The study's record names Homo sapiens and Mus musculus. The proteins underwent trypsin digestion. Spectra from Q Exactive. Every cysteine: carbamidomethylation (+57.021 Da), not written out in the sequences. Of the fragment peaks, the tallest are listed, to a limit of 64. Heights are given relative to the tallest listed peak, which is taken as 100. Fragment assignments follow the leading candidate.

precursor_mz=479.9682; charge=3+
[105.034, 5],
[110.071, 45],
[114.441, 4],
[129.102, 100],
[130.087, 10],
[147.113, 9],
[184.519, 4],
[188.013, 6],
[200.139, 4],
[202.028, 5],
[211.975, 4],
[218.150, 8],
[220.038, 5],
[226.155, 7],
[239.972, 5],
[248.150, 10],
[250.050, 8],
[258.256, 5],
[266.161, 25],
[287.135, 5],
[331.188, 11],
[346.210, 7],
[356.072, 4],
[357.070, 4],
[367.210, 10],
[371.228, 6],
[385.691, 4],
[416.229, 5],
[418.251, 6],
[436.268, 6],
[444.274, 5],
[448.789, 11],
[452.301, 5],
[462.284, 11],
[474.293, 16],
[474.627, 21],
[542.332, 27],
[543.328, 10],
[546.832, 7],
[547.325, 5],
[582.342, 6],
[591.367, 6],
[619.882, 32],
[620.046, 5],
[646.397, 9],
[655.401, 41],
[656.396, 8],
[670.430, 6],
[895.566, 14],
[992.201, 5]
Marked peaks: 147.11 (y1); 218.15 (y2); 346.21 (y4); 542.33 (y6); 670.43 (y7); 895.57 (y9); 591.37 (y12++); 619.88 (y13++); 655.40 (y14++); 200.14 (b2); 543.33 (b6); 448.79 (b9++); 646.40 (b14++); 129.10 (y1-H2O); 130.09 (y1-NH3); 474.29 (prec-NH3+++); 287.14 (int(AGGT)); 474.63 (prec-NH3+++ isotope)
ID: KAGGTKPKKPVGAAK, confident
Molecular formula: C64H116N20O17
Calculated monoisotopic mass: 1436.8827 Da
Mass error: +0.0 ppm
Protein's organism: Homo sapiens
Precursor neutral mass: 1436.883 Da